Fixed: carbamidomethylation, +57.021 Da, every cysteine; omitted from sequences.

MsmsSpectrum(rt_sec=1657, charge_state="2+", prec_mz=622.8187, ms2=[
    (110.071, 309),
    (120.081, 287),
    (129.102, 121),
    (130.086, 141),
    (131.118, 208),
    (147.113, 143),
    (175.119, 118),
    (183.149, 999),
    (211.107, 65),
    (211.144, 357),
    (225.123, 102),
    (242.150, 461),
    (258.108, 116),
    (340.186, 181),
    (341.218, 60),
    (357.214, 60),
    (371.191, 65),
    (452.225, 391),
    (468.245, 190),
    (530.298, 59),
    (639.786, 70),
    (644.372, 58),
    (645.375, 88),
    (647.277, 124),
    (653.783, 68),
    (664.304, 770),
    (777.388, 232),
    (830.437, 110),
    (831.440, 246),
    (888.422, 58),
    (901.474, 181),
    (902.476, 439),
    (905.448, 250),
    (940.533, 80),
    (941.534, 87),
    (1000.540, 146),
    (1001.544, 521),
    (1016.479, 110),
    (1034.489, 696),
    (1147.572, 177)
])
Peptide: PIEQLPDYNR
ID confidence: firm, 99%
Elemental formula: C55H85N15O18
Precursor mass error: +2.5 ppm
Bonds covered: 7 of 9
Protein's organism: Homo sapiens
Order taken from the database: P6-D7, Y8-N9
Peak labels: 183.149 is a2+, 664.304 is y5+, 1034.489 is y8+, 242.150 is QL internal, 452.225 is y3+, 211.144 is b2+, 905.448 is y7+, 777.388 is y6+, 468.245 is b4+, 340.186 is b3+, 1147.572 is y9+, 647.277 is y5-NH3+, 175.119 is y1+, 258.108 is EQ internal, 1016.479 is y8-H2O+, 371.191 is IEQ internal, 888.422 is y7-NH3+

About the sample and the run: Organism: Homo sapiens. Sample conditions: clinical group: histologically normal; time: adult; material: heart; extract: basic reversed-phase peptide fractionation; method: basic reversed-phase fractionation, LTQ Orbitrap Velos; fraction: 05. Fragmentation type: HCD.